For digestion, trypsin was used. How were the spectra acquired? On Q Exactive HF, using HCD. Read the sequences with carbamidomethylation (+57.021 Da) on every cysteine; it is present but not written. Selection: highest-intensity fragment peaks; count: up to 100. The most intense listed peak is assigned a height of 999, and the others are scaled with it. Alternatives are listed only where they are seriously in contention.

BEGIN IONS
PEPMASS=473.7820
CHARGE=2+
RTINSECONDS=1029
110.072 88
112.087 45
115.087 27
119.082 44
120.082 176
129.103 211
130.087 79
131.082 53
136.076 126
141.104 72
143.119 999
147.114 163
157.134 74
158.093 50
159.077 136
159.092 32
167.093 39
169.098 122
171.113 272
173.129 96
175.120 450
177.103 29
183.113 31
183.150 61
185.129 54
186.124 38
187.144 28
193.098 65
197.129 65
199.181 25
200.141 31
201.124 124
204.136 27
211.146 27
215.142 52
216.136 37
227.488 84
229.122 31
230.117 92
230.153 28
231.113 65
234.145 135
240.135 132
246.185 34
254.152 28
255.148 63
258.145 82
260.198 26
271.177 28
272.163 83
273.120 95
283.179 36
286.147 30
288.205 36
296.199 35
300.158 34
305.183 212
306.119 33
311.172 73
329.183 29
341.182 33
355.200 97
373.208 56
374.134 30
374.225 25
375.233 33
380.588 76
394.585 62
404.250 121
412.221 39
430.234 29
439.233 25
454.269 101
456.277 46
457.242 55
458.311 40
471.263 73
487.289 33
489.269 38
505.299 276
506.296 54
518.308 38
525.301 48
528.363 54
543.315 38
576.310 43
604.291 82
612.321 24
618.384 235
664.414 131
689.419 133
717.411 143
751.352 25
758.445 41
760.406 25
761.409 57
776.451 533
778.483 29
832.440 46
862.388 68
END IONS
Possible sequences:
1) GISAITVASK (near certain)
Modified residues: none
Molecular formula: C41H75N11O14
Theoretical neutral mass: 945.5495 Da
Backbone bonds with an ion: 8 of 9
Peak labels: 143.119 = a2, 776.451 = y8, 505.299 = y5, 171.113 = b2, 618.384 = y6, 305.183 = y3, 129.103 = y1-H2O, 147.114 = y1, 159.077 = int SA, 234.145 = y2, 689.419 = y7, 240.135 = b3-H2O, 201.124 = int IS, 404.250 = y4, 173.129 = int IS-CO, 272.163 = int ISA, 258.145 = b3, 130.087 = y1-NH3, 157.134 = int AI-CO, 311.172 = b4-H2O, 197.129 = int IT-H2O, 373.208 = int SAIT, 185.129 = int AI, 131.082 = int SA-CO, 215.142 = int IT, 525.301 = b6-H2O, 758.445 = y8-H2O, 543.315 = b6, 216.136 = y2-H2O, 487.289 = y5-H2O, 183.113 = int IS-H2O, 329.183 = b4, 187.144 = int IT-CO, 254.152 = int ISA-H2O, 230.153 = a3